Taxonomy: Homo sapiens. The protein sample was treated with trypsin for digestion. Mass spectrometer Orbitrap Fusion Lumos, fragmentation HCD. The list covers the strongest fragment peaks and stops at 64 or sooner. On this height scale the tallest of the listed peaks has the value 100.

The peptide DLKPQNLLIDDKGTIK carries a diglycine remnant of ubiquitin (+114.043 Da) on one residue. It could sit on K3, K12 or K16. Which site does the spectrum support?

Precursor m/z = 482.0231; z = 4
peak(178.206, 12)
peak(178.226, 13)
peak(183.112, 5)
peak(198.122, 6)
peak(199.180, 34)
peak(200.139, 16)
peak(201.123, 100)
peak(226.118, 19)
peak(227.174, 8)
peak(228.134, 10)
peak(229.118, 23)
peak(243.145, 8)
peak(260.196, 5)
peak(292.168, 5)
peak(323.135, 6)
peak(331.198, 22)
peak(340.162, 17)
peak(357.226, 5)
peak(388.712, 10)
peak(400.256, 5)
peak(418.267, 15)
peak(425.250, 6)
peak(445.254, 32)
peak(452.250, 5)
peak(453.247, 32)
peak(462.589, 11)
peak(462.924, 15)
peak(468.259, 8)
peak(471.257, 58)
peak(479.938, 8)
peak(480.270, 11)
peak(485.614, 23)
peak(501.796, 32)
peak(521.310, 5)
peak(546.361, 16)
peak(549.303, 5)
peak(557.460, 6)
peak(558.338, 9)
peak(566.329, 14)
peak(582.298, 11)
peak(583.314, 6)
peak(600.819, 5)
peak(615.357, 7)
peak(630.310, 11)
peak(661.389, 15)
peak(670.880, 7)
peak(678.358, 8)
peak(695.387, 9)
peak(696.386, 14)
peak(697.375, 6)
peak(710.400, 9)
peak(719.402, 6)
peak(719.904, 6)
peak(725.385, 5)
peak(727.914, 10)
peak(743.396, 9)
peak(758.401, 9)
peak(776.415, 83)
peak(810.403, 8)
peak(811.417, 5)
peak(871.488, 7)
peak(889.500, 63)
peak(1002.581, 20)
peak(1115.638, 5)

It is on K3, making the peptide DLK[+114.0429]PQNLLIDDKGTIK. With the modification on K3 there is a fit to y8++ at 445.254, b3 at 471.257 and y8 at 889.500; with it on K12 there is not. For y8++ at 445.254, b3 at 471.257 and y8 at 889.500, K3 gives a match and placement on K16 gives none.

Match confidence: firm, 99%
Peak identities:
y2 +IK	260.196
y4 +GT	418.267
y5 +K	546.361
y6 +D	661.389
y6++	331.198
y7 +D	776.415
y7++	388.712
y8 +I	889.500
y8++	445.254
y9 +L	1002.581
y9++	501.796
y10++ +L	558.338
y11++ +N	615.357
y13++ +PQ	727.914
y13+++	485.614
y14+++ +K[+114.0429]	566.329
b2 +DL	229.118
b3 +K[+114.0429]	471.257
y4-H2O	400.256
y7-H2O	758.401
y8-H2O	871.488
y12-NH3++	670.880
y13-NH3++	719.402
b3-H2O	453.247
b5-H2O	678.358
a2	201.123
internal PQ-CO	198.122
internal LL-CO	199.180
internal NL-CO	200.139
internal PQ	226.118
internal LL	227.174
internal NL	228.134
internal PQN	340.162
internal K[+114.0429]PQ	468.259
internal K[+114.0429]PQN	582.298
y13-NH3++ M+1	719.904